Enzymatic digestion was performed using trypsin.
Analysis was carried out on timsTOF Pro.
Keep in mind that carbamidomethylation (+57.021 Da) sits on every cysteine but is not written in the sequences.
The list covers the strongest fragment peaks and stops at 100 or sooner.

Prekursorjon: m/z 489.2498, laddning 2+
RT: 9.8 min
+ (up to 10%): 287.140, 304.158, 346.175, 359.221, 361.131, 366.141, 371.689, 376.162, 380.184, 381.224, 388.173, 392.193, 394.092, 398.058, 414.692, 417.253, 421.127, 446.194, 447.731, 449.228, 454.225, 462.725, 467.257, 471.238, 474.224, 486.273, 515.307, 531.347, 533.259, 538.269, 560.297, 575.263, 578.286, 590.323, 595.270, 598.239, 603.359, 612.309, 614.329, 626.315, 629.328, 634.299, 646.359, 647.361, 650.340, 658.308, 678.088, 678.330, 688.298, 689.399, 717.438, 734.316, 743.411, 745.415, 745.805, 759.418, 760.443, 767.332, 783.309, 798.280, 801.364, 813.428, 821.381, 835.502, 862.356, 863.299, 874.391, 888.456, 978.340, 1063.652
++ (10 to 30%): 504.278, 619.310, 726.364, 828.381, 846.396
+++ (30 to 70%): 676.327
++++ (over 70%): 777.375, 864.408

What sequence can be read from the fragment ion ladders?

Precursor m/z = 489.2498, charge = 2+, neutral mass = 976.485 Da.

y series read C-terminus first; origin at water plus a proton (19.018):
y2 304.158: +285.140 = a gap that could be E + R, or V + W
y3 417.253: +113.095 = L/I
y4 504.278: +87.025 = S
y5 619.310: +115.032 = D
y6 676.327: +57.017 = G
y7 777.375: +101.048 = T
y8 864.408: +87.033 = S
Subtract the last y ion from the whole peptide (MH+): 113.08 = L/I

The steps fix LSTGDSL[285.140], where a mass stands for residues that they leave open. Any L could be I.

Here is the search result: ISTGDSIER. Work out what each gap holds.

285.140 Da is ER, whose residues add up to 285.144.
Peptide mass: 976.483 Da (calculated).

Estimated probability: 0.99
Interpreted peaks:
  287.140 y2-NH3
  304.158 y2
  380.184 y7-H2O++
  417.253 y3
  474.224 b5
  486.273 y4-H2O
  504.278 y4
  619.310 y5
  658.308 y6-H2O
  676.327 y6
  777.375 y7
  846.396 y8-H2O
  864.408 y8